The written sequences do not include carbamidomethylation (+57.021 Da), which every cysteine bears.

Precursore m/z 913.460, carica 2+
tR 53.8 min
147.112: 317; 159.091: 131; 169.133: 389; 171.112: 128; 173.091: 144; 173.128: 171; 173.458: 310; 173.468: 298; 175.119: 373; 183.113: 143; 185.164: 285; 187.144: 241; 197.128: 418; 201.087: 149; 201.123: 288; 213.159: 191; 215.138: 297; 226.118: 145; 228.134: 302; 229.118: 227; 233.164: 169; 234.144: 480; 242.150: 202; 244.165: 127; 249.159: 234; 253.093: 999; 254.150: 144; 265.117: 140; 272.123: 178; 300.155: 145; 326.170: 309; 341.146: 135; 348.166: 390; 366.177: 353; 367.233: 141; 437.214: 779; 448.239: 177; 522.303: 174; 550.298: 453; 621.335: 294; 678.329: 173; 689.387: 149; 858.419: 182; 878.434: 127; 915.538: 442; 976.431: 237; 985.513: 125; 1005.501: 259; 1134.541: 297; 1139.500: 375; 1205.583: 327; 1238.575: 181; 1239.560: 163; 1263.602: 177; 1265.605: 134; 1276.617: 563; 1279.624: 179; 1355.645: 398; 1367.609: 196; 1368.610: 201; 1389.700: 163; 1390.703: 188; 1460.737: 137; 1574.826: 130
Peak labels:
147.112 → y_1
234.144 → y_2
253.093 → b_2
272.123 → int(AAE)
300.155 → int(DLA)
348.166 → b_3-H2O
366.177 → b_3
437.214 → b_4
448.239 → y_4
522.303 → a_5
550.298 → b_5
621.335 → b_6
689.387 → y_6
878.434 → b_9
1005.501 → y_9
1134.541 → y_10
1205.583 → y_11
1276.617 → y_12
1389.700 → y_13
1390.703 → y_13 13C
1460.737 → y_14
Ranking: {"HDLAIAAEGMQQLVDSK": 0.50, "HDLALAAEGMQQLVDSK": 0.50}
Measured neutral mass: 1824.905 Da

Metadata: The peptides result from digestion with trypsin. Fragmentation: HCD; instrument: Orbitrap Fusion.